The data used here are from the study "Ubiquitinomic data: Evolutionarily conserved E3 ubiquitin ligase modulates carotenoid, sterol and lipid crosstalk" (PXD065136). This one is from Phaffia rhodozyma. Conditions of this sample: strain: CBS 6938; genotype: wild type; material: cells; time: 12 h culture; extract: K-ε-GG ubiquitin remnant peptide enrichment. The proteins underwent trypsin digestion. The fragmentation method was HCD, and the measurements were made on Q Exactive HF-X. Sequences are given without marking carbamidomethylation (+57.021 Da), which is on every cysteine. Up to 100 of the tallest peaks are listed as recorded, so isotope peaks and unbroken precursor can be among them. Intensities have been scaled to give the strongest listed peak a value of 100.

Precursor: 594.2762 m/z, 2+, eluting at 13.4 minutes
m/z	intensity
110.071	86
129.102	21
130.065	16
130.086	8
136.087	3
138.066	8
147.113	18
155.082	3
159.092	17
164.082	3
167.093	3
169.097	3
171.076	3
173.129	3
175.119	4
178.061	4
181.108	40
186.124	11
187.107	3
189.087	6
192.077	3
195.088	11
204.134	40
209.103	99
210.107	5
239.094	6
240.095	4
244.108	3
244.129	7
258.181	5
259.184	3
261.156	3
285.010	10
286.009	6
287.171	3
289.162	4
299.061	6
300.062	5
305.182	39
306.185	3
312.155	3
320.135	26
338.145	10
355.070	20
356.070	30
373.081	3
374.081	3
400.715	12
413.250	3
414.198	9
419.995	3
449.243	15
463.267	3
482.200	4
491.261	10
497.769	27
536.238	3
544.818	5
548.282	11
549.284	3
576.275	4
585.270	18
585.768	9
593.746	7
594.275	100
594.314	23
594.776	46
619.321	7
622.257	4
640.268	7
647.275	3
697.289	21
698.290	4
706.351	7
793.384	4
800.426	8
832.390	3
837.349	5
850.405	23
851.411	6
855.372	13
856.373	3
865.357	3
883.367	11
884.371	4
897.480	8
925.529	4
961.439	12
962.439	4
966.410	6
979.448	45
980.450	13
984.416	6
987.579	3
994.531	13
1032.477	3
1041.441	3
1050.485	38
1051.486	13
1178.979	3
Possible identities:
- HAEGSSAGWTGK | confident
Formula: C50H74N16O18; Share of listed intensity explained: 72%; Backbone bonds with an ion: 11 of 11; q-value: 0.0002; Protein: Glutamate dehydrogenase (gdhA, C6EVR5); Protein positions: 209-220; Species: Phaffia rhodozyma; Measured neutral mass: 1186.538 Da; Residues the ladder does not order: none
Ion assignments: 110.071 is imm. H, 129.102 is y1-18, 130.086 is y1-17, 147.113 is y1, 159.092 is imm. W, 181.108 is a2, 186.124 is y2-18, 187.107 is y2-17, 204.134 is y2, 209.103 is b2, 210.107 is b2 iso1, 244.108 is int. GW, 287.171 is y3-18, 305.182 is y3, 306.185 is y3 iso1, 320.135 is b3-18, 338.145 is b3, 482.200 is b5, 491.261 is y4, 548.282 is y5, 549.284 is y5 iso1, 585.270 is p-18^2+, 585.768 is p-18^2+ iso1, 594.275 is p^2+, 594.776 is p^2+ iso1, 619.321 is y6, 622.257 is b7-18, 640.268 is b7, 697.289 is b8, 698.290 is b8 iso1, 706.351 is y7, 793.384 is y8, 832.390 is y9-18, 850.405 is y9, 851.411 is y9 iso1, 855.372 is a9, 856.373 is a9 iso1, 865.357 is b9-18, 883.367 is b9, 884.371 is b9 iso1, 961.439 is y10-18, 962.439 is y10-18 iso1, 966.410 is b10-18, 979.448 is y10, 980.450 is y10 iso1, 984.416 is b10, 1032.477 is y11-18, 1041.441 is b11, 1050.485 is y11, 1051.486 is y11 iso1